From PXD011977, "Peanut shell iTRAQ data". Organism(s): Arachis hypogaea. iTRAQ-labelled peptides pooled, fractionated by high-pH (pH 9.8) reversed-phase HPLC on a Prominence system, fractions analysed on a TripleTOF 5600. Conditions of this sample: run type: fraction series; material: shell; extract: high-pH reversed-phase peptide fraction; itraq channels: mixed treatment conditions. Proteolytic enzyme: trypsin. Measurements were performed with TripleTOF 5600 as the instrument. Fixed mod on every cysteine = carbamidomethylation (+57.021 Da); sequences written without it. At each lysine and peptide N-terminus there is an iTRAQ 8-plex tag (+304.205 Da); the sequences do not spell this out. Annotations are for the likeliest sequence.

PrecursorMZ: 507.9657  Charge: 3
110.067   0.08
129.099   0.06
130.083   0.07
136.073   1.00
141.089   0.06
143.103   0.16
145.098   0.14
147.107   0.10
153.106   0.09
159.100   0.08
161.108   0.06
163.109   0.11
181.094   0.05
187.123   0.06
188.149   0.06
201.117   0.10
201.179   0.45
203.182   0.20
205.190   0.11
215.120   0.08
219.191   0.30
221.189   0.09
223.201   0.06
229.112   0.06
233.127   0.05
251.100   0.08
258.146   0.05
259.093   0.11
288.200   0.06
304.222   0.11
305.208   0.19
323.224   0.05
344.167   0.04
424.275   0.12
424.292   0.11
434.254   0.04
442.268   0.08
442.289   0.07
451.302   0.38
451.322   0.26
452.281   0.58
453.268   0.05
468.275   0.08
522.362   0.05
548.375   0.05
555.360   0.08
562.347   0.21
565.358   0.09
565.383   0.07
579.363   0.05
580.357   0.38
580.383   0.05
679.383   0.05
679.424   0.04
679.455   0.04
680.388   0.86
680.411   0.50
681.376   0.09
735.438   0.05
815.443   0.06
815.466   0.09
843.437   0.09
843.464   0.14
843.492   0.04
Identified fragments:
m/z 451.322: y1 +K
m/z 580.357: y2 +E
m/z 679.424: y3 +V
m/z 452.281: b1 +F
m/z 565.358: b2 +I
m/z 680.388: b3 +D
m/z 843.464: b4 +Y
m/z 562.347: y2-H2O
m/z 424.292: a1
m/z 136.073: Y immonium
Possible peptides:
1) FIDYVEK 99%
Modifications: only the fixed ones
Intensity explained: 40%